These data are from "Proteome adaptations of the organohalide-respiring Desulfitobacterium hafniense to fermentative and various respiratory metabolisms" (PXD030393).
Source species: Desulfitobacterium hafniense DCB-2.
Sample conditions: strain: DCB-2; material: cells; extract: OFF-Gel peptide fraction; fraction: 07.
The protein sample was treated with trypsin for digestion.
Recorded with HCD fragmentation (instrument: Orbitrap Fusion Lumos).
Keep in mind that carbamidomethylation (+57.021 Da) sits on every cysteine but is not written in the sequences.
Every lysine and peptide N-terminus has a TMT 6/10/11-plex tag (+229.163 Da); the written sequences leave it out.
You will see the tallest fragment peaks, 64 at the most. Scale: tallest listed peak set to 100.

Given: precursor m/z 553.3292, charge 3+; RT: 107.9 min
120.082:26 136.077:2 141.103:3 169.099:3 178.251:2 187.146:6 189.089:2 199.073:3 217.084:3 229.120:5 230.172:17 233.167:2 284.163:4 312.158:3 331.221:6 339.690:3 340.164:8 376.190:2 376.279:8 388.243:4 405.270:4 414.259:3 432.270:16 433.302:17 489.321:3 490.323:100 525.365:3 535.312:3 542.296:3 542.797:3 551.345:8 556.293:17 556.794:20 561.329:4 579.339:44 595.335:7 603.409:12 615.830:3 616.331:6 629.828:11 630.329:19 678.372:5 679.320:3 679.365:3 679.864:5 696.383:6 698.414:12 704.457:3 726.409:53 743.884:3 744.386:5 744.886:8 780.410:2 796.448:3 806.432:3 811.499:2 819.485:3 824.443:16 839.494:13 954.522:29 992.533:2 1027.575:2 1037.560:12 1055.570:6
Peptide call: TTFFLDTIGGK - 0.99
Formula: C72[13C]8H126N14[15N]2O21
Matched intensity: 67%
Organism: Desulfitobacterium hafniense
Measured neutral mass: 1656.966 Da
Residues whose order the peaks leave open: none
Peaks accounted for:
120.082 26 F immonium
136.077 2 ?
141.103 3 ?
169.099 3 ?
178.251 2 ?
187.146 6 ?
189.089 2 DT-28 internal
199.073 3 DT-18 internal
217.084 3 DT internal
229.120 5 LD internal
230.172 17 cleaved tag
233.167 2 ?
284.163 4 ?
312.158 3 ?
331.221 6 b1
339.690 3 ?
340.164 8 ?
376.190 2 FLD internal
376.279 8 y1
388.243 4 ?
405.270 4 ?
414.259 3 b2-18
432.270 16 b2
433.302 17 y2
489.321 3 ?
490.323 100 y3
525.365 3 ?
535.312 3 ?
542.296 3 ?
542.797 3 ?
551.345 8 a3
556.293 17 ?
556.794 20 ?
561.329 4 b3-18
579.339 44 b3
595.335 7 ?
603.409 12 y4
615.830 3 ?
616.331 6 ?
629.828 11 ?
630.329 19 ?
678.372 5 ?
679.320 3 ?
679.365 3 ?
679.864 5 ?
696.383 6 ?
698.414 12 a4
704.457 3 y5
726.409 53 b4
743.884 3 ?
744.386 5 ?
744.886 8 ?
780.410 2 ?
796.448 3 ?
806.432 3 ?
811.499 2 a5
819.485 3 y6
824.443 16 ?
839.494 13 b5
954.522 29 b6
992.533 2 ?
1027.575 2 a7
1037.560 12 b7-18
1055.570 6 b7